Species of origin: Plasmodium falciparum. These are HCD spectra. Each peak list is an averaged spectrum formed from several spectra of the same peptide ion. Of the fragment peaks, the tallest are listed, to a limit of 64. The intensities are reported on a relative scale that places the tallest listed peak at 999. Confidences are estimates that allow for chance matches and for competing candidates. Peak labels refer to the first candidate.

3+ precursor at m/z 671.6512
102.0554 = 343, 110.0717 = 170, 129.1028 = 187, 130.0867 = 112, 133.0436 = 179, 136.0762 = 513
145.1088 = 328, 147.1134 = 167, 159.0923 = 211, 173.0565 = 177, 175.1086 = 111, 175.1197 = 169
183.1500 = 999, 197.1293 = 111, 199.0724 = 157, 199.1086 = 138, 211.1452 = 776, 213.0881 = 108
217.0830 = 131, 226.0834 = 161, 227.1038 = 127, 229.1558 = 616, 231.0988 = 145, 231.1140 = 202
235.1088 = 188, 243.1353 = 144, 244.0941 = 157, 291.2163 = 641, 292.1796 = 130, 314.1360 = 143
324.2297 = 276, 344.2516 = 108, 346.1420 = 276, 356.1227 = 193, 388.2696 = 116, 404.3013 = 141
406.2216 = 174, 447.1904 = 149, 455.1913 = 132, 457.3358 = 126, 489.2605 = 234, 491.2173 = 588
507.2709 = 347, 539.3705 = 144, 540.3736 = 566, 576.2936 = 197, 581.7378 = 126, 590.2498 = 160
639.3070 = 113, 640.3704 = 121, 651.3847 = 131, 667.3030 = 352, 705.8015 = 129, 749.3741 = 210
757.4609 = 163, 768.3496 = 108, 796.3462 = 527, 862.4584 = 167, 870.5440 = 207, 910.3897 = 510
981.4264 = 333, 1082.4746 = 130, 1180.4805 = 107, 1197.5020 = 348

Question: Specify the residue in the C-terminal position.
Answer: That is proline (P).

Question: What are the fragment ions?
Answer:
229.1558	y2
292.1796	b1
406.2216	b3
507.2709	b4
667.3030	b5
796.3462	b6
910.3897	b7
981.4264	b8
1082.4746	b9
1197.5020	b10
211.1452	y2-18
324.2297	y3-18
489.2605	b4-18
1180.4805	b10-17
639.3070	a5
768.3496	a6
102.0554	immonium E
133.0436	immonium C(cam)
145.1088	tag ion

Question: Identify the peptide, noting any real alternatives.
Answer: [+144.1021]-FGGTC[+57.0215]ENATDFTEPILP
Probability: 0.99

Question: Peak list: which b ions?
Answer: b1, b3, b4, b5, b6, b7, b8, b9 and b10.

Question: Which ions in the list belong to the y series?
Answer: y2.